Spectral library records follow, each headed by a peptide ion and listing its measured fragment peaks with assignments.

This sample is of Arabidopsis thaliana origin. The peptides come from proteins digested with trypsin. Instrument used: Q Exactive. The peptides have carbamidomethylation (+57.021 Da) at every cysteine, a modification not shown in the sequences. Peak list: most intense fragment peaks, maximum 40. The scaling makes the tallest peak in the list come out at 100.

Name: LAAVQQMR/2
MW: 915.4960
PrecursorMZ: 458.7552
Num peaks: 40
68.394 13
70.066 4
71.086 7
72.081 16 V immonium
84.081 14
86.097 100 L/I immonium
91.058 4
101.071 3 Q immonium
120.081 4
129.102 17
142.032 4
143.118 13 internal AV-CO
147.113 6
149.045 8
157.133 74 a2
157.146 4
167.055 12
171.113 6 internal AV
175.119 8 y1
185.128 54 b2
199.181 3
221.084 8
225.042 19
239.094 15
242.151 5 internal AAV
256.165 14 b3
285.028 8
295.103 6
299.061 14
313.954 8
394.224 6
434.216 10 y3
441.104 3
519.833 3
562.274 29 y4
587.325 5
661.348 12 y5
731.368 13
732.379 35 y6
803.417 12 y7
Conf.: firm, 99%

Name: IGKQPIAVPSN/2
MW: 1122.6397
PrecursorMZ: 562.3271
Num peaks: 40
84.081 17 K-NH3 immonium
85.011 35
86.097 27 L/I immonium
87.056 13 N immonium
92.017 43
97.710 24
118.998 10
120.081 23
129.102 29
133.060 18 y1
134.993 12
147.113 14
157.097 9
158.117 15
160.042 22
176.020 28
178.052 34
179.020 9
185.091 40
202.016 9
207.112 87
210.025 31
212.040 16
215.138 9
220.093 24 y2
234.023 16
235.107 10
260.040 64
288.088 9
299.134 11 y3-H2O
317.144 100 y3
381.250 10 internal PIAV
427.265 17 b4
544.045 11
708.435 12 b7
733.253 19
748.332 16
807.512 29 b8
808.503 10
890.362 30
Conf.: firm, 99%